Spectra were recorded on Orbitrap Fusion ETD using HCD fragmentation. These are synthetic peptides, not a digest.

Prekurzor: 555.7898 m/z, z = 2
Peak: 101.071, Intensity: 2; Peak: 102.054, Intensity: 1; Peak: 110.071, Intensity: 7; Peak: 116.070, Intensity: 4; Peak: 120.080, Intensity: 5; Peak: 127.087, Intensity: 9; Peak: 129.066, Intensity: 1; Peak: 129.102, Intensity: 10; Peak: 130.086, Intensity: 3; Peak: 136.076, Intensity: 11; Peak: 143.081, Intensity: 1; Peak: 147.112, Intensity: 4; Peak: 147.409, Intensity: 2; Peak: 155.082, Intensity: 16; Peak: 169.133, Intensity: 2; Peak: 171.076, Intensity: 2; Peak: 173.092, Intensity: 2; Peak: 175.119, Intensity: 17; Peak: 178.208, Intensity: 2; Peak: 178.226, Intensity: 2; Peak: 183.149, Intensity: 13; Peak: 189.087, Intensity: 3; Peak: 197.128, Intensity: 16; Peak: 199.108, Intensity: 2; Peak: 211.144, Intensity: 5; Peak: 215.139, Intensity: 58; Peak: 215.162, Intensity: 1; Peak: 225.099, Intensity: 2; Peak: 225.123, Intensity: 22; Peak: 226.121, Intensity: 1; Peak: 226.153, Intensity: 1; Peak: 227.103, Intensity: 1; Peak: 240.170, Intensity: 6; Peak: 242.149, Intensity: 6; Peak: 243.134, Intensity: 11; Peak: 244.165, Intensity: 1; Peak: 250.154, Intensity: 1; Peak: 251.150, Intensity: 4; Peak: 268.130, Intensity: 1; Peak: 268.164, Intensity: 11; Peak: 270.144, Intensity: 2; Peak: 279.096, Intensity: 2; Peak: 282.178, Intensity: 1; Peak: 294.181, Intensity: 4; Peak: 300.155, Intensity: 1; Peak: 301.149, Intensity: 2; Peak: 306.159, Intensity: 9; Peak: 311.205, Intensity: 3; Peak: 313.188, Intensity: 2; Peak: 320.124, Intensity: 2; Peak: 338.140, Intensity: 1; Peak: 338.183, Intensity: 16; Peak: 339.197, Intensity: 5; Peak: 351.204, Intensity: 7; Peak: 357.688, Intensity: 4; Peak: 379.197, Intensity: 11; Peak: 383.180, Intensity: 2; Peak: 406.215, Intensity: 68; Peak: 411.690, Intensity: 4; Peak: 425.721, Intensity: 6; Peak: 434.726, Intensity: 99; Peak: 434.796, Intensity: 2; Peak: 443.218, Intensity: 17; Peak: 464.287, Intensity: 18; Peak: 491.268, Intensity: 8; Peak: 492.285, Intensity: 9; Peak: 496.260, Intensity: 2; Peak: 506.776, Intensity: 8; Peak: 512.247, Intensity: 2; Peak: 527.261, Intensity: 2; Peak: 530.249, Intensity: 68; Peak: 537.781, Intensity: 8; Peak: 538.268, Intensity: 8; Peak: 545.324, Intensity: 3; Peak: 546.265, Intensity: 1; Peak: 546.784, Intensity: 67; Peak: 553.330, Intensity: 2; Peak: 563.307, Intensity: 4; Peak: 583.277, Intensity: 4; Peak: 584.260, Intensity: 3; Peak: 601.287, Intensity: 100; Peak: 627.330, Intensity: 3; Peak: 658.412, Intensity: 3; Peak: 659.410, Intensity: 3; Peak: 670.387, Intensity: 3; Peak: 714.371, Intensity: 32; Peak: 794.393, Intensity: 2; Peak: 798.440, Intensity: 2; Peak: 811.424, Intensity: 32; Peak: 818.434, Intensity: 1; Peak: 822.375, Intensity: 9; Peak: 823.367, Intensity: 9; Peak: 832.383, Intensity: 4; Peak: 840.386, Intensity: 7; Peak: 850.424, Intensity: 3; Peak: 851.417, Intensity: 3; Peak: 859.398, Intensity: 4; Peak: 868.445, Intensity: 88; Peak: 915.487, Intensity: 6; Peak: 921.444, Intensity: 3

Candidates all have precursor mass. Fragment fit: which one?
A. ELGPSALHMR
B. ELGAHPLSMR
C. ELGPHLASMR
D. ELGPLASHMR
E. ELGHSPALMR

Option D, ELGPLASHMR.

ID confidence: 99%
Peaks accounted for:
a1 102.054
H immonium 110.071
int GP-CO 127.087
int GP 155.082
y1 175.119
int PL-CO 183.149
int PL 211.144
a2 215.139
int SH 225.099
b2-H2O 225.123
b2 243.134
int LGP 268.164
int PLA 282.178
b3 300.155
y5++ 301.149
y2 306.159
int GPLA 339.197
y6++ 357.688
b4-H2O 379.197
y7++ 406.215
y8-H2O++ 425.721
y8++ 434.726
y3 443.218
y9++ 491.268
b5-H2O 492.285
y4 530.249
p-H2O++ 546.784
y5-H2O 583.277
y5-NH3 584.260
y5 601.287
y6 714.371
y7-NH3 794.393
y7 811.424
y8-NH3 851.417
y8 868.445